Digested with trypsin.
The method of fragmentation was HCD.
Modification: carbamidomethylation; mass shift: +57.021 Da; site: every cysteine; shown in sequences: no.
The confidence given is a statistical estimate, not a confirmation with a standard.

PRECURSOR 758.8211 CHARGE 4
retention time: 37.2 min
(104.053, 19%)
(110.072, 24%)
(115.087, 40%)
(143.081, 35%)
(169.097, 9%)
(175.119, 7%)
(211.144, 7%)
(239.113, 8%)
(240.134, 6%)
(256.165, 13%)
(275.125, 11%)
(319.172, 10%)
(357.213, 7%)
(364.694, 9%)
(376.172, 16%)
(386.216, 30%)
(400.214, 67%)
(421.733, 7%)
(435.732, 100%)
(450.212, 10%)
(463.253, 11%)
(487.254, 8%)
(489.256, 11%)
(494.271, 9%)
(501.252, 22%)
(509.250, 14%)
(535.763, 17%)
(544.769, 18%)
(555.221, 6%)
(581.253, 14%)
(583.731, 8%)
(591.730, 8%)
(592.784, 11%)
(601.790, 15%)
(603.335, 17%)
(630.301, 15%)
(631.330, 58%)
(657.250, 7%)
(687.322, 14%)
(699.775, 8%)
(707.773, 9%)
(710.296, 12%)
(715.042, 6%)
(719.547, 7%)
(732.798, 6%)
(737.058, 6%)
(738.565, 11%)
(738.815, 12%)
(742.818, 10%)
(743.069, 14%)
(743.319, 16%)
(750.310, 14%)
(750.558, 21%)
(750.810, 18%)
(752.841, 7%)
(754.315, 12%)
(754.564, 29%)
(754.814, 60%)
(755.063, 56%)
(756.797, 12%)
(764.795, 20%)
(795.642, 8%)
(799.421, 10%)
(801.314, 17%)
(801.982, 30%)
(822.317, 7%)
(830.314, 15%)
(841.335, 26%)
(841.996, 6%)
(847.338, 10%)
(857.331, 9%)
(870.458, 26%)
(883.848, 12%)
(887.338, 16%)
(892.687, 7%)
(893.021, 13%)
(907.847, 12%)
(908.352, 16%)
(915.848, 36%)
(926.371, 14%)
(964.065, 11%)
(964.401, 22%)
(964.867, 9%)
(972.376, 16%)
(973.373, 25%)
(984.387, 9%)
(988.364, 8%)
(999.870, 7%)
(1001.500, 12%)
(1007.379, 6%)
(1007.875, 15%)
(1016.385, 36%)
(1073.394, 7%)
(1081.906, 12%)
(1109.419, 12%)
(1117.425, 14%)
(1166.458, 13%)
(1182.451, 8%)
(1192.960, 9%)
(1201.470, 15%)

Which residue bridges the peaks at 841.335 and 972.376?
Between the peaks lies a gap of 131.041, matching methionine (M), for which the residue mass is 131.040.

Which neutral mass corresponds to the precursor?
It comes to 3031.255 Da, via (m/z − 1.00728) × 4.

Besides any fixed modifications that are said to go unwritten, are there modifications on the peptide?
Yes, modified as follows: oxidation on M18.

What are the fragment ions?
175.119	y1 +R
319.172	y3 +GS
450.212	y4 +M
581.253	y5 +M
710.296	y6 +E
841.335	y7 +M
972.376	y8 +M
555.221	y9^2 +H
1166.458	y10 +G
583.731	y10^2
657.250	y11^2 +M(ox)
707.773	y12^2 +T
764.795	y13^2 +N
830.314	y14^2 +M
887.338	y15^2 +N
915.848	y16^2 +G
1016.385	y18^2 +SN
1081.906	y19^2 +M
1117.425	y20^2 +A
1201.470	y22^2 +PA
801.314	y22^3
892.687	y24^3 +HH
926.371	y25^3 +T
964.065	y26^3 +L
143.081	b2 +AA
256.165	b3 +L
357.213	b4 +T
494.271	b5 +H
631.330	b6 +H
364.694	b7^2 +P
799.421	b8 +A
400.214	b8^2
870.458	b9 +A
435.732	b9^2
1001.500	b10 +M
501.252	b10^2
544.769	b11^2 +S
601.790	b12^2 +N
630.301	b13^2 +G
687.322	b14^2 +N
752.841	b15^2 +M
732.798	y13-64^2
883.848	y16-64^2
984.387	y18-64^2
1007.379	y18-18^2
1007.875	y18-17^2
1073.394	y19-17^2
1192.960	y22-17^2
535.763	b11-18^2
592.784	b12-18^2
115.087	a2
603.335	a6
742.818	precursor-64^4
754.315	precursor-18^4
754.564	precursor-17^4
169.097	internal-PA
239.113	internal-TH
240.134	internal-PAA
275.125	internal-HH
376.172	internal-THH
489.256	internal-LTHH
104.053	immonium M
110.072	immonium H
743.069	precursor-64^4+i
743.319	precursor-64^4+2i
754.814	precursor-17^4+i
755.063	precursor-17^4+2i
893.021	y24^3+i
964.401	y26^3+i

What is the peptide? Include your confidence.
AALTHHPAAMSNGNMNTM(ox)GHMMEMMGSR
ID confidence: 95%